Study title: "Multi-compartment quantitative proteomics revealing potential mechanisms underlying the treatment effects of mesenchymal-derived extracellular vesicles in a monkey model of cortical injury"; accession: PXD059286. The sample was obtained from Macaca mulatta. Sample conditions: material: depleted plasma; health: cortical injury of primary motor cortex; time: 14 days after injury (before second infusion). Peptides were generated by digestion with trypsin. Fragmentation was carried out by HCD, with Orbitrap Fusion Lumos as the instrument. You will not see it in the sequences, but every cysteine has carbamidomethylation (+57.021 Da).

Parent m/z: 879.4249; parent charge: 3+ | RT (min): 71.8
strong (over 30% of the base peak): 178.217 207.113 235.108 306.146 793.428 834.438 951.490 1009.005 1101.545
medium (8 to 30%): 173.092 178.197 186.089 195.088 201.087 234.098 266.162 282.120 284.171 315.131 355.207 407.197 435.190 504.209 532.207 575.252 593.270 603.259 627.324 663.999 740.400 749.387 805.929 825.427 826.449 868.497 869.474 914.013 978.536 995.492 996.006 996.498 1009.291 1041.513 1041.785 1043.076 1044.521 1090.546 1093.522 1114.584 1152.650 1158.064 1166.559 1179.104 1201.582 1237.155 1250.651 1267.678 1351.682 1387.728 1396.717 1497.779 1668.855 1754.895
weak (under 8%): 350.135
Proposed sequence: AYAENADFSGLTEDNGLKLSNAAHK
Chance of being right: 0.99
Formula: C113H174N32O41 | Calculated monoisotopic mass: 2635.2514 Da | Precursor mass error: +0.5 ppm | Cleavages seen: 18 of 24 | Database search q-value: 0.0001 | Residues the ladder does not order: A1-Y2, N15-L17, S20-A22, H24-K25
Identified fragments:
m/z 173.092: int AE-28
m/z 186.089: int NA
m/z 201.087: int AE
m/z 207.113: a2
m/z 235.108: b2
m/z 266.162: y2-18
m/z 284.171: y2
m/z 306.146: b3
m/z 315.131: int AEN
m/z 350.135: int DFS
m/z 355.207: y3
m/z 435.190: b4
m/z 532.207: b5-17
m/z 627.324: y6
m/z 740.400: y7
m/z 749.387: y14^2
m/z 805.929: y15^2
m/z 825.427: y16-18^2
m/z 834.438: y16^2
m/z 868.497: y8
m/z 951.490: y18^2
m/z 1009.005: y19^2
m/z 1044.521: y20^2
m/z 1101.545: y21^2
m/z 1152.650: y11
m/z 1201.582: y23^2
m/z 1250.651: y12-17
m/z 1267.678: y12
m/z 1396.717: y13
m/z 1497.779: y14
m/z 1754.895: y17